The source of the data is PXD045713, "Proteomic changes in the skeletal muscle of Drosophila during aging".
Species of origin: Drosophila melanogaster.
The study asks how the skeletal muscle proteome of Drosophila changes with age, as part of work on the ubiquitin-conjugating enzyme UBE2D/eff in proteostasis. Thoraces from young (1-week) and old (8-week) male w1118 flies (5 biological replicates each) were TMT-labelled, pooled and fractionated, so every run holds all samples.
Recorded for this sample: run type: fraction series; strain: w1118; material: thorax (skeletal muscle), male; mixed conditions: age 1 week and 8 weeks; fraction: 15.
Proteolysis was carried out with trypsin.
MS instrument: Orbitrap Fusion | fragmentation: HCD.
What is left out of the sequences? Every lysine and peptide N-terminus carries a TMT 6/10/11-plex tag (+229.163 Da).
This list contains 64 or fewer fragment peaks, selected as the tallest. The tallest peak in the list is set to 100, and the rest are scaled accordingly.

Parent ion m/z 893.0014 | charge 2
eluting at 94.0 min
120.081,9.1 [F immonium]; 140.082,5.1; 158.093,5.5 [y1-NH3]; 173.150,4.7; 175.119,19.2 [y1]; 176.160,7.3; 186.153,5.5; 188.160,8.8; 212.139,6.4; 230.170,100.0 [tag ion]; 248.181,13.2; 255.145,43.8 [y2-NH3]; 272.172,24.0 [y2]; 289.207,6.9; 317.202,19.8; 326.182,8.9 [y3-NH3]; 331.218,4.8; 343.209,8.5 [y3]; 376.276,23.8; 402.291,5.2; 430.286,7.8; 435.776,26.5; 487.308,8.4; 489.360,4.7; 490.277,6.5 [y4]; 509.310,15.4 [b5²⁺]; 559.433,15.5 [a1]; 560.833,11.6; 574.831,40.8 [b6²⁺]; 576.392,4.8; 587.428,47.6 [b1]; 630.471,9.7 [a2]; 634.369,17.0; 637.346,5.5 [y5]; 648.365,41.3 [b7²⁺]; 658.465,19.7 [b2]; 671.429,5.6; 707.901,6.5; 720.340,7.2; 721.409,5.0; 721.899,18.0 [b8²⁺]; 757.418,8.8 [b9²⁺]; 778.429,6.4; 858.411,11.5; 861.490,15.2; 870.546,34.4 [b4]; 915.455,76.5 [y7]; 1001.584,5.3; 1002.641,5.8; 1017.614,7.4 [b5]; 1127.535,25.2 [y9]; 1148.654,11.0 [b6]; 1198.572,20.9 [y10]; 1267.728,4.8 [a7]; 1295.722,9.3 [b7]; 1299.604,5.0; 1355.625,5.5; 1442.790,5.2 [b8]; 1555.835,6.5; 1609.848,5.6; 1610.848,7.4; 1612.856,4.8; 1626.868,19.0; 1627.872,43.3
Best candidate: KAPDFMFFAPR (high, 99%)
Modified residues: only the fixed ones
Theoretical neutral mass: 1783.9849 Da
Precursor mass error: +1.9 ppm
Observed mass: 1783.988 Da